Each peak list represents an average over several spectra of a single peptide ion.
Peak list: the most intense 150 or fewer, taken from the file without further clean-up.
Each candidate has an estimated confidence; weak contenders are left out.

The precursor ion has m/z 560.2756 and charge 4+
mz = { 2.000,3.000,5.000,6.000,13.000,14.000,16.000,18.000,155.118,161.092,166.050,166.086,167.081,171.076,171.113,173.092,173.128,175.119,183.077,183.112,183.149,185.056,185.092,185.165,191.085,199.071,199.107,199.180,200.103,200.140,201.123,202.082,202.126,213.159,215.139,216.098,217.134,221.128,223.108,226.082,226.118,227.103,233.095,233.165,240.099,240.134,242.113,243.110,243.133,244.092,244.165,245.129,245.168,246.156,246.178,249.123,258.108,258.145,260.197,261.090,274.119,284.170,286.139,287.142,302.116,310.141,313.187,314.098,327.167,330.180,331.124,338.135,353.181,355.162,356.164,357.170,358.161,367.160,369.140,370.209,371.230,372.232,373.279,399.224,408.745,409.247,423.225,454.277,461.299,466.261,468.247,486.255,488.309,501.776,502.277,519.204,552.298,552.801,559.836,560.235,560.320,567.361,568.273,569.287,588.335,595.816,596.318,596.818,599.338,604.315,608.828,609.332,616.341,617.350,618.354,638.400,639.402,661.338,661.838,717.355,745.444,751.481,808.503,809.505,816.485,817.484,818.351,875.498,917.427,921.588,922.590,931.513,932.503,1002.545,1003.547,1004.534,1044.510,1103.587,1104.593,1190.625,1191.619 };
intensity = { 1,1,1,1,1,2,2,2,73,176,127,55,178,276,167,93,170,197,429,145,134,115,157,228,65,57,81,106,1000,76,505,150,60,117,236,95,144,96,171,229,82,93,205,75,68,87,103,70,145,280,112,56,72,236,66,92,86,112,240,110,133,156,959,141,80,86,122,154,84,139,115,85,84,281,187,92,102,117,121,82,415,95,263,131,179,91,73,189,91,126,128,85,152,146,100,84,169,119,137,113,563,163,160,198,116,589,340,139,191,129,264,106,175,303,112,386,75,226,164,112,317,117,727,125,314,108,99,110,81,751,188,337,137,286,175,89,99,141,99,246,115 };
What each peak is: 260.197 y2 +IK; 373.279 y3 +L; 488.309 y4 +D; 617.350 y5 +E; 745.444 y6 +K; 816.485 y7 +A; 408.745 y7^2; 931.513 y8 +D; 466.261 y8^2; 1002.545 y9 +A; 501.776 y9^2; 1103.587 y10 +T; 552.298 y10^2; 1190.625 y11 +S; 595.816 y11^2; 661.338 y12^2 +M; 171.113 b2 +IG; 286.139 b3 +D; 399.224 b4 +I; 486.255 b5 +S; 917.427 b9; 599.338 y5-18; 468.247 b5-18; 569.287 b6-18; 258.145 a3; 371.230 a4; 258.108 internal-ADA; 331.124 internal-SNE; 358.161 internal-EDL; 287.142 b3 M+1; 372.232 a4 M+1; 409.247 y7^2 M+1; 502.277 y9^2 M+1; 552.801 y10^2 M+1; 596.318 y11^2 M+1; 596.818 y11^2 M+2; 618.354 y5 M+1; 661.838 y12^2 M+1; 817.484 y7 M+1; 932.503 y8 M+1; 1003.547 y9 M+1; 1004.534 y9 M+2; 1104.593 y10 M+1; 1191.619 y11 M+1
Top candidate: IGDISTSNEMSTADAKEDLIK
Confidence: confident
Chemical formula: C92H156N24O38S
Monoisotopic mass: 2237.0733 Da
Intensity explained: 37%
Backbone bonds with an ion: 15 of 20

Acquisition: The sample material stems from Escherichia coli. Peptides were fragmented with HCD.